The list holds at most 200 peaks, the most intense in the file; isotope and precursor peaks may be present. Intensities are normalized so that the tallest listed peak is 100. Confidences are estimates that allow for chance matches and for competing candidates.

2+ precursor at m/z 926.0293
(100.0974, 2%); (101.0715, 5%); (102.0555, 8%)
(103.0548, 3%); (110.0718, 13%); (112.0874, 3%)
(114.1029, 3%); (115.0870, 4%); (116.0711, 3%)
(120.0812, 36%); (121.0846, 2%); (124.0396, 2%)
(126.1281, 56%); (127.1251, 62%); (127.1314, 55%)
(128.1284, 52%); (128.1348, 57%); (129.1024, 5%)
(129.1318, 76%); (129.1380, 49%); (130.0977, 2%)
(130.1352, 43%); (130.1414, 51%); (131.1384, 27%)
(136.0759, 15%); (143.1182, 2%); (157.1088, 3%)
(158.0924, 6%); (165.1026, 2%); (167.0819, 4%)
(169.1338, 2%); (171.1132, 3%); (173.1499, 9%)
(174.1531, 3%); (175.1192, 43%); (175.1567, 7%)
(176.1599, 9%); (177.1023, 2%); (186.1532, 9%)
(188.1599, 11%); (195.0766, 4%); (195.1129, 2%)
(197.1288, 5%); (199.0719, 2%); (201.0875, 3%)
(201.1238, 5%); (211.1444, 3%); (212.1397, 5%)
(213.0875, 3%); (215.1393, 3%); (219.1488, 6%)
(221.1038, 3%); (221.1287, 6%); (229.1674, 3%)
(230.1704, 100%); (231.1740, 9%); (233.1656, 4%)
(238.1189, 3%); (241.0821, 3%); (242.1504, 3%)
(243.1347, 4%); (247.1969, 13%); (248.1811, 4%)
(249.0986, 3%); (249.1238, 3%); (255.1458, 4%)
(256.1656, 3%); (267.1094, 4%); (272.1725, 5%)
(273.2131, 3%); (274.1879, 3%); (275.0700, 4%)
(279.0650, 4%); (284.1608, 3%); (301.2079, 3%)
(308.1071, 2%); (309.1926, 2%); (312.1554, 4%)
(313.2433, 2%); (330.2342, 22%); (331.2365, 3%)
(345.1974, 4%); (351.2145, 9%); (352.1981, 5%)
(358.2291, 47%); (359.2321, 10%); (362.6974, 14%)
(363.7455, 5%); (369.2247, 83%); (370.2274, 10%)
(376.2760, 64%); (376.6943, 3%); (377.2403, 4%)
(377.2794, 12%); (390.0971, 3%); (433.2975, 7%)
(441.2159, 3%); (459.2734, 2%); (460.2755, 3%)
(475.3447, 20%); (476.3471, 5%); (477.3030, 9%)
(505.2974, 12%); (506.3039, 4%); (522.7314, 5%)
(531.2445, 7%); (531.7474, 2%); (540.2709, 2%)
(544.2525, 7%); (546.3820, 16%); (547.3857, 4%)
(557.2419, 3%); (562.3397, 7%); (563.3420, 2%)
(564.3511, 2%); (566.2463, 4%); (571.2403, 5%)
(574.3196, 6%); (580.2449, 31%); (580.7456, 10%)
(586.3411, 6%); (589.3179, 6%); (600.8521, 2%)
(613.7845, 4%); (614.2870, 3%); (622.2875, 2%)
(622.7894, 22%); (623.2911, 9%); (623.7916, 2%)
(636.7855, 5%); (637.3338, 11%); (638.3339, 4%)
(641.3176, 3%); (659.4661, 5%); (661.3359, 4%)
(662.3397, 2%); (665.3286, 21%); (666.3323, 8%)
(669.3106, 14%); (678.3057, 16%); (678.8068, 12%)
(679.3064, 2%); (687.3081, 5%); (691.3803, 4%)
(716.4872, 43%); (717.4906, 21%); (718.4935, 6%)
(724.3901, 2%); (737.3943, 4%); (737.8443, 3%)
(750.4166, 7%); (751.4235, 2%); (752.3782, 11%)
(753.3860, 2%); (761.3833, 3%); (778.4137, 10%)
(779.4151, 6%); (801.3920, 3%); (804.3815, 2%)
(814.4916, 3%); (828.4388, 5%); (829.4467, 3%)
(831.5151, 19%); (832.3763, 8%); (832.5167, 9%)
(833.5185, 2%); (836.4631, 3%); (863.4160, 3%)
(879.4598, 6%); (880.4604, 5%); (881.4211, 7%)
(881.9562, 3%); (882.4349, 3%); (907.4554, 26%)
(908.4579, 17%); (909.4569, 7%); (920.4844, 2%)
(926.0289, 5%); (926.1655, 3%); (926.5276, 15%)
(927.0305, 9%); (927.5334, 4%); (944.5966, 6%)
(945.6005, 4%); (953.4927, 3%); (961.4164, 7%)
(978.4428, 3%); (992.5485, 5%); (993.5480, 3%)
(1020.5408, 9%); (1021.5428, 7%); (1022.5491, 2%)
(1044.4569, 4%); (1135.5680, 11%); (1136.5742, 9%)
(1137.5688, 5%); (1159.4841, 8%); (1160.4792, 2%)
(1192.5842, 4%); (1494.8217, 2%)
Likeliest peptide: [+229.1629]-QFC[+57.0215]LELN[+0.9840]GLAVK[+229.1629]
Conf.: 0.99
Not ruled out: none close
Modified residues: a TMT 6/10/11-plex tag on the N-terminus, carbamidomethylation on C3, deamidation on N7 and a TMT 6/10/11-plex tag on K12 | Formula: C78[13C]8H141N17[15N]2O23S | Theoretical neutral mass: 1850.0378 Da | Explained intensity: 61% | Backbone bonds with an ion: 11 of 11
Interpreted peaks:
| m/z | ion |
|---|---|
| 101.0715 | imm. Q |
| 102.0555 | imm. E |
| 120.0812 | imm. F |
| 121.0846 | imm. F iso1 |
| 126.1281 | reporter |
| 127.1251 | reporter |
| 127.1314 | reporter |
| 128.1284 | reporter |
| 128.1348 | reporter |
| 129.1318 | reporter |
| 129.1380 | reporter |
| 130.1352 | reporter |
| 130.1414 | reporter |
| 131.1384 | reporter |
| 230.1704 | tag ion |
| 231.1740 | tag ion iso1 |
| 242.1504 | internal GLA |
| 330.2342 | a1 |
| 331.2365 | a1 iso1 |
| 358.2291 | b1 |
| 359.2321 | b1 iso1 |
| 376.2760 | y1 |
| 377.2794 | y1 iso1 |
| 475.3447 | y2 |
| 476.3471 | y2 iso1 |
| 477.3030 | a2 |
| 505.2974 | b2 |
| 506.3039 | b2 iso1 |
| 546.3820 | y3 |
| 547.3857 | y3 iso1 |
| 637.3338 | a3 |
| 638.3339 | a3 iso1 |
| 659.4661 | y4 |
| 665.3286 | b3 |
| 666.3323 | b3 iso1 |
| 716.4872 | y5 |
| 717.4906 | y5 iso1 |
| 718.4935 | y5 iso2 |
| 750.4166 | a4 |
| 751.4235 | a4 iso1 |
| 761.3833 | b4-NH3 |
| 778.4137 | b4 |
| 779.4151 | b4 iso1 |
| 814.4916 | y6-NH3 |
| 831.5151 | y6 |
| 832.5167 | y6 iso1 |
| 833.5185 | y6 iso2 |
| 879.4598 | a5 |
| 880.4604 | a5 iso1 |
| 907.4554 | b5 |
| 908.4579 | b5 iso1 |
| 909.4569 | b5 iso2 |
| 926.0289 | precursor 2+ |
| 944.5966 | y7 |
| 945.6005 | y7 iso1 |
| 992.5485 | a6 |
| 993.5480 | a6 iso1 |
| 1020.5408 | b6 |
| 1021.5428 | b6 iso1 |
| 1022.5491 | b6 iso2 |
| 1135.5680 | b7 |
| 1136.5742 | b7 iso1 |
| 1137.5688 | b7 iso2 |
| 1192.5842 | b8 |

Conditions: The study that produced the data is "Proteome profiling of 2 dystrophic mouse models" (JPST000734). Taxonomy: Mus musculus. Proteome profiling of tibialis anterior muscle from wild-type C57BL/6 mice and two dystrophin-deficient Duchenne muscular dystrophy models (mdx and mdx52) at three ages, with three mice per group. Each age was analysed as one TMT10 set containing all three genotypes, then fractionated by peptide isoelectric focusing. Sample conditions: strain: C57BL/6 background; material: tibialis anterior muscle; health: mixed: healthy and Duchenne muscular dystrophy models; multiplexed genotypes: wild type, mdx, mdx52 (3 mice each); fraction: IEF fraction 32. The protease here was trypsin. Spectra from Q Exactive, fragmentation method HCD.